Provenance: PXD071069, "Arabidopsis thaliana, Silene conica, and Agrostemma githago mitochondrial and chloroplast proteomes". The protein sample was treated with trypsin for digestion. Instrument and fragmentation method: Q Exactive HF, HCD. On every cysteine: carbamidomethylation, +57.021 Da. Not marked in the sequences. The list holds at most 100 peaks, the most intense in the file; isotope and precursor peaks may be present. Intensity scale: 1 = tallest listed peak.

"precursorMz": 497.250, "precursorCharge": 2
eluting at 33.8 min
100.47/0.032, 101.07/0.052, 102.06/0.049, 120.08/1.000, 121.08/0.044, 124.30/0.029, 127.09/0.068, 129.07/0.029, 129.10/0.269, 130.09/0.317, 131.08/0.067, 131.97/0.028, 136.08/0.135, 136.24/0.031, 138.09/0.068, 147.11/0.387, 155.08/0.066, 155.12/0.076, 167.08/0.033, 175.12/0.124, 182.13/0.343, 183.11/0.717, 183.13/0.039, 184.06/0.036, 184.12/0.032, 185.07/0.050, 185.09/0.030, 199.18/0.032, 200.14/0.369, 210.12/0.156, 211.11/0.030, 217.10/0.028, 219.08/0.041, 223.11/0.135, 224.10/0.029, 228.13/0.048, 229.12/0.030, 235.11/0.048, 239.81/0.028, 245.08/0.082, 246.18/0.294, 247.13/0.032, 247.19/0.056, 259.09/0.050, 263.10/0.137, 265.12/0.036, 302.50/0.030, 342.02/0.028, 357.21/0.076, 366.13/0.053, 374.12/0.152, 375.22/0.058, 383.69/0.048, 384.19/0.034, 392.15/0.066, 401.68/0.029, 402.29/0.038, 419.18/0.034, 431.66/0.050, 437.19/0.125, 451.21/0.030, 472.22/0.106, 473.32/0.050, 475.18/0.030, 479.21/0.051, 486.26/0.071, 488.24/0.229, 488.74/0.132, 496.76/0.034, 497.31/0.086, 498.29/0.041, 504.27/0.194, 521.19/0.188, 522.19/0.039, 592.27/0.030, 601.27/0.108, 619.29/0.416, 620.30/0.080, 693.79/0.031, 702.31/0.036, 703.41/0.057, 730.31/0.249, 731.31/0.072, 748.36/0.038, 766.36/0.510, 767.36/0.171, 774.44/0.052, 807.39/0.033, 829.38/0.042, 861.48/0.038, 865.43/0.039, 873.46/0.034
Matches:
1. QVFDEEVK 0.99
Formula: C44H68N10O16
Theoretical neutral mass: 992.4815 Da
Bond coverage: 7 of 7
Precursor neutral mass: 992.485 Da
Order not shown by the fragments: none
What each peak is:
- 120.08: F immonium
- 766.36: y6
- 619.29: y5
- 147.11: y1
- 200.14: a2
- 130.09: y1-NH3
- 246.18: y2
- 129.10: y1-H2O
- 730.31: b6-H2O
- 488.24: parent-H2O++
- 504.27: y4
- 521.19: int. FDEE
- 767.36: y6 M+1
- 210.12: b2-H2O
- 374.12: int. DEE
- 263.10: int. FD
- 488.74: parent-H2O++ M+1
- 601.27: b5-H2O
- 472.22: b4-H2O
- 245.08: int. DE
- 620.30: y5 M+1
- 357.21: y3-H2O
- 731.31: b6-H2O M+1
- 486.26: y4-H2O
- 392.15: int. FDE
- 375.22: y3
- 247.19: y2 M+1
- 101.07: a1
- 259.09: int. EE
- 102.06: E immonium
- 228.13: b2
- 235.11: int. FD-CO
- 383.69: y6++
- 121.08: F immonium M+1
- 829.38: b7-H2O
- 865.43: y7
- 522.19: int. FDEE M+1
- 748.36: y6-H2O
- 384.19: y6++ M+1
- 211.11: b2-NH3
- 229.12: int. EV